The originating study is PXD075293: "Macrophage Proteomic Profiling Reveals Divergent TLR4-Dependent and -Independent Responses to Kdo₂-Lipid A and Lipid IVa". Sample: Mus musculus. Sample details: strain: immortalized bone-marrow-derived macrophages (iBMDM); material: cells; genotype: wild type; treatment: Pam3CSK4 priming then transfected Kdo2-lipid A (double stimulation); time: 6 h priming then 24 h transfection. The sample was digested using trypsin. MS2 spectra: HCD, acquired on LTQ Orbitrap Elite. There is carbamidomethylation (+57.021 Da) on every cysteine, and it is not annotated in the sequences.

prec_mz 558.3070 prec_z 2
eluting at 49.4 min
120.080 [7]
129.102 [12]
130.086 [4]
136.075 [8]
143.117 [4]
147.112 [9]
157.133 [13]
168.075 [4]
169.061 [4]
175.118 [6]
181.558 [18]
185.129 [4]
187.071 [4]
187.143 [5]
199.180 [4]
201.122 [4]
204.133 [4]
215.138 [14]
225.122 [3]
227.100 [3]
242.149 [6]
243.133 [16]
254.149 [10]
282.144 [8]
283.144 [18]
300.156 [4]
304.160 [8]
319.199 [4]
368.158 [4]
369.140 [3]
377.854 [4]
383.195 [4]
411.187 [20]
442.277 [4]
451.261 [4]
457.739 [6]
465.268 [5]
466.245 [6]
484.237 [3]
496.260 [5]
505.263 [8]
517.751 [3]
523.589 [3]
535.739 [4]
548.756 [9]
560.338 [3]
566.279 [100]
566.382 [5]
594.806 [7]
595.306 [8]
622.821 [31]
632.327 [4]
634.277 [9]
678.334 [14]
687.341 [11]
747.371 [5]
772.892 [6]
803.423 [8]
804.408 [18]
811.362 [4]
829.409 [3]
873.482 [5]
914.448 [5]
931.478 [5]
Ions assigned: b4-NH3 = 411.187, a2 = 157.133, y1-H2O = 129.102, y1 = 147.112, y7 = 803.423, y8(2+) = 466.245, y8 = 931.478, y8-NH3 = 914.448, y3 = 319.199, b2 = 185.129, y1-NH3 = 130.086, y2-NH3 = 201.122, y5 = 560.338
Plausible peptides:
1) ALQDQIQTAK 99%
Modifications: none; Monoisotopic mass: 1114.5982 Da; Error: +1.1 ppm; Intensity explained: 17%; Bond coverage: 5 of 9; Protein match: GRIP1-associated protein 1 (Gripap1, Q8VD04); Protein positions: 308-317; Taxon: Mus musculus; Observed mass: 1114.599 Da; Order not fixed by the main ion series: A1-L2, D4-Q5, I6-Q7, T8-A9